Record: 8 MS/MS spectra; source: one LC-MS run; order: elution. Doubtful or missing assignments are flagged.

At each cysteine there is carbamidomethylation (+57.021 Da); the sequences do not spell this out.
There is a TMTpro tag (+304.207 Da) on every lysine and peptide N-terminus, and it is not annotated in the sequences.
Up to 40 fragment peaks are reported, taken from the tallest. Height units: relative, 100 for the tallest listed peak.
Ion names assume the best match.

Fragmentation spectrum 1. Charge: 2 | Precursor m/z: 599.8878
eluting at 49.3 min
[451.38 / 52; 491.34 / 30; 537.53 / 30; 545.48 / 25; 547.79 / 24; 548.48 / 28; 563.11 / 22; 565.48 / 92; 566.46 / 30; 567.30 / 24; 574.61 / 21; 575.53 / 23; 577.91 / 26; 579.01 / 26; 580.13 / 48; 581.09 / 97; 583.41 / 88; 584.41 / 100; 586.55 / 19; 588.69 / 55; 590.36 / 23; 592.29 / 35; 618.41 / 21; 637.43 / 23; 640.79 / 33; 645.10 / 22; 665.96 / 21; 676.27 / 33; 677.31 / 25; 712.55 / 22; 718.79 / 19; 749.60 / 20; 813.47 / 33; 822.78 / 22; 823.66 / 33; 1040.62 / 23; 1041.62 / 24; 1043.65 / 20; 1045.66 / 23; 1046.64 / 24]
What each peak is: none made
Candidates: no reliable match
Neutral mass: 1197.761 Da

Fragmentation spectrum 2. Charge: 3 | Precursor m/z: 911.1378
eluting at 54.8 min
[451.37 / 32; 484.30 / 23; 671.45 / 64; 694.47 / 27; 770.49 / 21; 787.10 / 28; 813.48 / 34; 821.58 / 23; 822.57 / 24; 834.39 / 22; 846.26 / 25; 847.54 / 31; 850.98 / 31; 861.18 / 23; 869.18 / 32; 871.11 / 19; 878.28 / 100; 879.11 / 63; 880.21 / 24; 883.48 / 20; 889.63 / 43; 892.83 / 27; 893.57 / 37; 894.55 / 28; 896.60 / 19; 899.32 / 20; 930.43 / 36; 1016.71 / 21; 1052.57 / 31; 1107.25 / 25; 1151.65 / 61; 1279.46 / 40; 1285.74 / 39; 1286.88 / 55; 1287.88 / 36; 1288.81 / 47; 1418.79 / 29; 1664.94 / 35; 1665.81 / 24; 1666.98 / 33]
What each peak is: 930.43 y9, 484.30 b3^2+, 787.10 b9^2+, 850.98 b10^2+, 1107.25 b15^2+, 1279.46 b19^2+, 834.39 b2-H2O, 892.83 b11-H2O^2+ or b11-NH3^2+
Candidates:
  KDDGISFSNQTGPAWAGSER 50%
Neutral mass: 2730.392 Da

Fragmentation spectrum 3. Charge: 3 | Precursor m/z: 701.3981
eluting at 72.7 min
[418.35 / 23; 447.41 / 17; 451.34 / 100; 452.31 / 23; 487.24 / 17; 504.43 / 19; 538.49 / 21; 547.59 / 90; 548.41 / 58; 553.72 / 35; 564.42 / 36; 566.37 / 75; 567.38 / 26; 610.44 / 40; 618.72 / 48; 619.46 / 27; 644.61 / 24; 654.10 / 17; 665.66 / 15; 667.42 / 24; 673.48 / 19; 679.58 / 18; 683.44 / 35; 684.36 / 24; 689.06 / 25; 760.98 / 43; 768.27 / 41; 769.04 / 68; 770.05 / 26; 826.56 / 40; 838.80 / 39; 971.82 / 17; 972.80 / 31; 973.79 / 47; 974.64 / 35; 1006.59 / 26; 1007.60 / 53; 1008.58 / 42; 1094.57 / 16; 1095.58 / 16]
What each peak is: none made
Candidates: unknown
Neutral mass: 2101.172 Da

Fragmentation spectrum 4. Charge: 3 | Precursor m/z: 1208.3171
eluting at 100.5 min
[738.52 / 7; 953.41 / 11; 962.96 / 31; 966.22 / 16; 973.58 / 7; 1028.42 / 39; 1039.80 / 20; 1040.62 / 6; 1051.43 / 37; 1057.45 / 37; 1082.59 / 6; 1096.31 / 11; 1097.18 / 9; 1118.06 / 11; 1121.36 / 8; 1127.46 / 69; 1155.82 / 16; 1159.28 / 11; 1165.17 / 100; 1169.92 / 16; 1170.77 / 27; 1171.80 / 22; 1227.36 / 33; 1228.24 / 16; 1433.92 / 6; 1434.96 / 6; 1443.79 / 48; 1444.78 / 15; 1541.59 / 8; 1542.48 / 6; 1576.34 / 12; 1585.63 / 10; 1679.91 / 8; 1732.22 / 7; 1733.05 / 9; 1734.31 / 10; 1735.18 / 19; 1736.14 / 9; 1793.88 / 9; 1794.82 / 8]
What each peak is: 1793.88 y15, 962.96 y16^2+, 1169.92 y20^2+, 966.22 b15^2+, 1039.80 y18-H2O^2+, 1096.31 y19-H2O^2+, 1433.92 y25-H2O^2+, 1794.82 y15 isotope
Candidates:
  LSFSMQSSLELNGMTGADVADVPPPLPLK 55%
Neutral mass: 3621.929 Da

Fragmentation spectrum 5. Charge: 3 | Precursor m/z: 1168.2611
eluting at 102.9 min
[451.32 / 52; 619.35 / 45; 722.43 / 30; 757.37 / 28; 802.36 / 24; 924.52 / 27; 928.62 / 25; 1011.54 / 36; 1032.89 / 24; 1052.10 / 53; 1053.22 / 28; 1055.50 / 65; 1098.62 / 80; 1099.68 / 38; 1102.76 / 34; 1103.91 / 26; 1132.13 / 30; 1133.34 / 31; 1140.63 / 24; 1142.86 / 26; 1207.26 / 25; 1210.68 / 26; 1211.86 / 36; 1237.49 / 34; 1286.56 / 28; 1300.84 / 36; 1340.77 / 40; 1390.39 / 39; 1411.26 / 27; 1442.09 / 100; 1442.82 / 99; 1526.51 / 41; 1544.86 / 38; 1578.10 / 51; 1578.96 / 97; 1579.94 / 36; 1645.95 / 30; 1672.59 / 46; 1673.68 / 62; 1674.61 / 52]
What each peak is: none made
Candidates: unidentified
Neutral mass: 3501.761 Da

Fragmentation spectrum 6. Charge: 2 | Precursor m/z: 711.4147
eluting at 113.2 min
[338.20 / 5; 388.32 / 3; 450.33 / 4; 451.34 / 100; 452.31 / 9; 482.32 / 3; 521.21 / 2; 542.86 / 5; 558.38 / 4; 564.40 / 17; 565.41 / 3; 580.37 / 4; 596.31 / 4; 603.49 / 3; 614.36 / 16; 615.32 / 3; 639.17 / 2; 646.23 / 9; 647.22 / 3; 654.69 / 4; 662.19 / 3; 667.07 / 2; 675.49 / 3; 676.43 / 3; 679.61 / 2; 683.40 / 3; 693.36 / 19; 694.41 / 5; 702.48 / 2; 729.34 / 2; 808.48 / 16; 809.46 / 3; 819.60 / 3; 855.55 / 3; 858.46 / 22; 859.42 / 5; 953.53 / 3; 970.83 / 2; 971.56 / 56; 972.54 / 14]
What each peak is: none made
Candidates: not identified
Neutral mass: 1420.815 Da

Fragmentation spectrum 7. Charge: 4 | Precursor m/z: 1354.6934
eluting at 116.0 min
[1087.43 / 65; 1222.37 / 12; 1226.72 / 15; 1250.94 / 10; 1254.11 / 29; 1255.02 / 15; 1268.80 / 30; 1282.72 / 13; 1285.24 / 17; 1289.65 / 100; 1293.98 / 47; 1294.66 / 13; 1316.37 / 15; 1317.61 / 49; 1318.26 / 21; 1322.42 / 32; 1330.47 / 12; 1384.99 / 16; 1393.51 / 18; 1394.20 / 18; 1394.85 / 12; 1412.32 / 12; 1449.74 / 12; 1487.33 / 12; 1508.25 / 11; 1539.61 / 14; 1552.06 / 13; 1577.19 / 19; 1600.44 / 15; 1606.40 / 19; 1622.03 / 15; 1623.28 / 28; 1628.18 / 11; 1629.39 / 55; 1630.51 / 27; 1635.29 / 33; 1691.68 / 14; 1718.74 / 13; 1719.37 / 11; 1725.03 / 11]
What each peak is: none made
Candidates: unknown
Neutral mass: 5414.744 Da

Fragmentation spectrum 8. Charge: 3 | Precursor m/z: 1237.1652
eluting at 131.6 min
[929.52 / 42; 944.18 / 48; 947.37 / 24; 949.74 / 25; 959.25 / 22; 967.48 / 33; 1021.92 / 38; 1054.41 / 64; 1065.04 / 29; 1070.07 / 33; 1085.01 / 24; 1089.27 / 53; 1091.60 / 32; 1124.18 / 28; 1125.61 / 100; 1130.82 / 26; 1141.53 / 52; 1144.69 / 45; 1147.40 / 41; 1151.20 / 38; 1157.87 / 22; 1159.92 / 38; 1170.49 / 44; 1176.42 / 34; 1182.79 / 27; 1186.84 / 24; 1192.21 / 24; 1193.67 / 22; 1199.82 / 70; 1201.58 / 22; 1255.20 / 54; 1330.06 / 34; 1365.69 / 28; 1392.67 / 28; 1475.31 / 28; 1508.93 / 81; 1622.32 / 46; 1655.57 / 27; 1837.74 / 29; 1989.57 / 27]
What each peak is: none made
Candidates: unidentified
Neutral mass: 3708.474 Da

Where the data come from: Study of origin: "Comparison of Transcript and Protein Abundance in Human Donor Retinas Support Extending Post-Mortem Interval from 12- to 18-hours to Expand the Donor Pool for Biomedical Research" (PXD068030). The sample was taken from Homo sapiens. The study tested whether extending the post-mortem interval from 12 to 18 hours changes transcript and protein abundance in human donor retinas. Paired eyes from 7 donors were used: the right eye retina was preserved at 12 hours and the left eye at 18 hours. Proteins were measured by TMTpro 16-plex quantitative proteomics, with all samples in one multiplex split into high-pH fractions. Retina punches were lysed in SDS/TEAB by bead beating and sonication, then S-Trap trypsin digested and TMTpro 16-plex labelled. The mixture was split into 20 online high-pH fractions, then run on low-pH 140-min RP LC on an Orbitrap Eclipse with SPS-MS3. Proteins were subjected to digestion with trypsin. MS/MS on Orbitrap Eclipse, fragmentation by CID. Fragment m/z values are accurate only to about 0.5.